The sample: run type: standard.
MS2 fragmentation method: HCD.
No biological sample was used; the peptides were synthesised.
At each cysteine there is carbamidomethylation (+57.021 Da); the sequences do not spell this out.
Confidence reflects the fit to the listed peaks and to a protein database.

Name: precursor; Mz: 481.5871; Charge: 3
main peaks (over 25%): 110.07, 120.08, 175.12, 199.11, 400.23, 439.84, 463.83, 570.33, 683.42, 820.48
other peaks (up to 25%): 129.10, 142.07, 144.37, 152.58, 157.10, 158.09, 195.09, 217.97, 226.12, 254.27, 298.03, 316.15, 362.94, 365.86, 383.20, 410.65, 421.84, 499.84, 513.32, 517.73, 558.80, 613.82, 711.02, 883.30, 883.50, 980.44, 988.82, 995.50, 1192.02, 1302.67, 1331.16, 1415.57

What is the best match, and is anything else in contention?
TPEGHTHLGLPGAR - 0.99

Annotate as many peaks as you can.
imm H 110.07, y1-17 158.09, y1 175.12, int. GH 195.09, b2 199.11, int. PGA 226.12, y4-17 383.20, y4 400.23, y5 513.32, y6 570.33, y12-18(2+) 613.82, y7 683.42, y8 820.48

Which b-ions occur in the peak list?
b2.

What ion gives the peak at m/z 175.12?
The ion observed at m/z 175.12 is y1. It represents the last residue (R), charge 1+.

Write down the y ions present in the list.
y1, y4, y5, y6, y7 and y8.

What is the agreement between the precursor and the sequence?
Theoretical m/z 481.5881; mass error -2.2 ppm.